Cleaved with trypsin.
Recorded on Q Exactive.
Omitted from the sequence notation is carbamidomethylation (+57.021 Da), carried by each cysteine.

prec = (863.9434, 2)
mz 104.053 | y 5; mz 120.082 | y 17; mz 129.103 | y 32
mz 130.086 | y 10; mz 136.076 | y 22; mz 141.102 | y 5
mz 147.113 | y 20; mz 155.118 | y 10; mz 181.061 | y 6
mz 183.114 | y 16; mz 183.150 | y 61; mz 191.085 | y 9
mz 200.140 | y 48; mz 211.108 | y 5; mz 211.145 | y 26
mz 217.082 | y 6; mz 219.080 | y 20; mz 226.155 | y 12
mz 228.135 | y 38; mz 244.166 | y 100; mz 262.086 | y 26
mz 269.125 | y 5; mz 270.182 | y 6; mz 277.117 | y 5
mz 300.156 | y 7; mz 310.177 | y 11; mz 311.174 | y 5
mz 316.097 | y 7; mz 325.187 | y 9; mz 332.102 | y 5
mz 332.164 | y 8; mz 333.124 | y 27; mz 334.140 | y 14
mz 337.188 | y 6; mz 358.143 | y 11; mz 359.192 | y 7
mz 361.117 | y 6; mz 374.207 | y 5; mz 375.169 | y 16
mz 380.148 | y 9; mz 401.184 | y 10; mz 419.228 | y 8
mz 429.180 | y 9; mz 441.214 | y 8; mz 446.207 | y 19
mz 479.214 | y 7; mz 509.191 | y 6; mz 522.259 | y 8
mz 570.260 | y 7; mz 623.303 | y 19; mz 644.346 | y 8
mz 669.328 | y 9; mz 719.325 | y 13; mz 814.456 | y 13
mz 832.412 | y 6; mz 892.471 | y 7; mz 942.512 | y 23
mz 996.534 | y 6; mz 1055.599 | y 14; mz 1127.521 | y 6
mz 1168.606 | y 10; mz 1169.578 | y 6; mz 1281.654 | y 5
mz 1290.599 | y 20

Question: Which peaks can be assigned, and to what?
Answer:
104.05  immonium M
120.08  immonium F
129.10  y1-H2O
130.09  y1-NH3
136.08  immonium Y
147.11  y1
191.09  internal M[Oxidation]A-CO
200.14  a2
211.11  b2-NH3
219.08  internal M[Oxidation]A
226.16  y2-H2O
228.14  b2
244.17  y2
262.09  internal NM[Oxidation]
270.18  internal GLV
277.12  internal FE
300.16  internal EGL
311.17  b3-CH4SO
332.16  internal M[Oxidation]AL
333.12  internal NM[Oxidation]A
334.14  internal FEG
358.14  b3-NH3
359.19  y3
375.17  b3
380.15  internal TYD
429.18  b4-NH3
446.21  b4
479.21  internal VTYD
522.26  y4
623.30  y5
892.47  y8
1168.61  y10
1281.65  y11

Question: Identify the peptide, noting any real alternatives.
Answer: INM[Oxidation]ALFEGLVTYDPK
Confidence: confident, 99%